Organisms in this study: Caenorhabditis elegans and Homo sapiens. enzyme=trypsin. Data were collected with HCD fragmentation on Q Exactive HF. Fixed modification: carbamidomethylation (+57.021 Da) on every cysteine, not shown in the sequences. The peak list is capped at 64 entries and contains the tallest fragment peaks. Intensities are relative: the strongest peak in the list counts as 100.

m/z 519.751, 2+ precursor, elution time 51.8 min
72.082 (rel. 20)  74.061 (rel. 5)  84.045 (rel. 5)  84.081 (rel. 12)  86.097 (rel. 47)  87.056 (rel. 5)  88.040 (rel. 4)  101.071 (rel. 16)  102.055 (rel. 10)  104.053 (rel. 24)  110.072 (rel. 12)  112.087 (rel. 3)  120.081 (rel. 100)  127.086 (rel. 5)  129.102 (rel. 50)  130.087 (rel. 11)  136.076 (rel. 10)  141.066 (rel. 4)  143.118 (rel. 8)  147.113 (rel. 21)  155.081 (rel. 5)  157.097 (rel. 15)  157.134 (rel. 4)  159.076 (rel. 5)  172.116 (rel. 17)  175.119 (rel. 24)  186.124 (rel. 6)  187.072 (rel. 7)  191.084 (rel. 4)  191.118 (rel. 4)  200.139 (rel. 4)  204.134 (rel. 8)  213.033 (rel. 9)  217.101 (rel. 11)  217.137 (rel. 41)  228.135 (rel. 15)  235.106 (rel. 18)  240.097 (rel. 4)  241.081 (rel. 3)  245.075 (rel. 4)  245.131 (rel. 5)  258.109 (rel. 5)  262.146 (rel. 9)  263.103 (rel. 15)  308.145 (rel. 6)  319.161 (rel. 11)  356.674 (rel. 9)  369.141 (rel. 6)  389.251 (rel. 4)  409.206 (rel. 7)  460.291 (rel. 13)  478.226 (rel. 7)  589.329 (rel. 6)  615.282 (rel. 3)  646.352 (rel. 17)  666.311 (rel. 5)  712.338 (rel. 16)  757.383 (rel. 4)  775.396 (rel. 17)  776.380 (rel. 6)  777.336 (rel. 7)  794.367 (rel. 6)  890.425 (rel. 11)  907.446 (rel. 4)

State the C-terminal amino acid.
Lysine, symbol K.

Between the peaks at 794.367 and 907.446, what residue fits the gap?
The residue matching the gap of 113.079 is leucine or isoleucine (L/I), residue mass 113.084.

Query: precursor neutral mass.
Subtract 1.00728 from the m/z and multiply the result by 2: 1037.487 Da.

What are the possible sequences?
#1 MLQEQFDK - 85%

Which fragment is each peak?
84.045 (imm E-H2O) | 84.081 (imm K-NH3) | 86.097 (imm L/I) | 88.040 (imm D) | 101.071 (imm Q) | 102.055 (imm E) | 104.053 (imm M) | 120.081 (imm F) | 129.102 (y1-H2O) | 130.087 (y1-NH3) | 147.113 (y1) | 217.137 (a2) | 245.131 (b2) | 409.206 (y3) | 666.311 (y5) | 777.336 (y6-NH3) | 794.367 (y6) | 890.425 (y7-NH3) | 907.446 (y7)
Looks chimeric with: FDEGEATLR (2+), giving 175.119 (y1) | 263.103 (b2) | 389.251 (y3) | 589.329 (y5) | 646.352 (y6) | 775.396 (y7)